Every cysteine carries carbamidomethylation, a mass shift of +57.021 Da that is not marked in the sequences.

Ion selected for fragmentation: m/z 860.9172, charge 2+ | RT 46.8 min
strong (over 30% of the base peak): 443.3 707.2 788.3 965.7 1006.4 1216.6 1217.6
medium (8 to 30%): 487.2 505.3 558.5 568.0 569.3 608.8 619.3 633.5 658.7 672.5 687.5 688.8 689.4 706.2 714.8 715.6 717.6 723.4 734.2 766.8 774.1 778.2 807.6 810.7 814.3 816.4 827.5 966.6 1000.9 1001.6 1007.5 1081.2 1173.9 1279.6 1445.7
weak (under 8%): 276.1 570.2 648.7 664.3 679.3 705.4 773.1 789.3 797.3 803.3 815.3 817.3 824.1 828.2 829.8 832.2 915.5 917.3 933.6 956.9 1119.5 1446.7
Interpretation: FQTQPIFATEDPNGR
Estimated confidence: 99%
Modifications: none | Calculated mass: 1719.8216 Da | Precursor error: -1.0 ppm | Intensity explained: 43% | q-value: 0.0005 | From protein: Bms1-type G domain-containing protein (TCDM_07080, V5DBA6) | Location: 897-911 | Taxon: Trypanosoma cruzi | Order taken from the database: F1-Q2, T3-Q4, F7-A8, T9-E10, P12-R15
Assigned peaks:
- y4, 443.3
- y5, 558.5
- y7, 788.3
- y9, 1006.4
- y10, 1119.5
- y11, 1216.6
- y11++, 608.8
- y13, 1445.7
- y13++, 723.4
- b2, 276.1
- b4, 505.3
- b8, 933.6
- b4-H2O, 487.2
- b8-H2O, 915.5
- a6 or y6, 687.5
- y7 iso1, 789.3
- y9 iso1, 1007.5
- y11 iso1, 1217.6
- y13 iso1, 1446.7

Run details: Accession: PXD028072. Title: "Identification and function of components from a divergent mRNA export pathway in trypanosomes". Organism(s): Trypanosoma cruzi Dm28c. Experimental condition: strain: Dm28c; treatment: pull-down bait TceIF4AIII. Protein cleavage by trypsin. These spectra were measured on LTQ Orbitrap XL ETD. Fragment masses are of low resolution, good to about 0.5 m/z.